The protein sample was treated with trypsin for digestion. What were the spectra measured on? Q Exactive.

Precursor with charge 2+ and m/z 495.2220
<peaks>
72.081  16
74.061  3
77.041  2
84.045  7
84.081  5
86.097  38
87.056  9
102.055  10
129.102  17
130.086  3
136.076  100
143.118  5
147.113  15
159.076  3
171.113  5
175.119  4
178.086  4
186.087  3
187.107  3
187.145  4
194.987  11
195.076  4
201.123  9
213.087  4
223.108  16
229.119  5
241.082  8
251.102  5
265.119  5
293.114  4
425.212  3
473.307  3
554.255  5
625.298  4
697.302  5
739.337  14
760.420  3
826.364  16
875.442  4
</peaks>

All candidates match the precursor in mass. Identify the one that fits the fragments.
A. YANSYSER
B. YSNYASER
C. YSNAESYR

YSNAESYR, listed as C. Totals of matched b and y ions: 3 for A, 5 for B and 7 for C.

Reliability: 0.99
Labelled peaks:
mz,ion
84.045,E-H2O immonium
87.056,N immonium
102.055,E immonium
136.076,Y immonium
175.119,y1
186.087,internal-NA
223.108,a2
251.102,b2
425.212,y3
554.255,y4
625.298,y5
739.337,y6
826.364,y7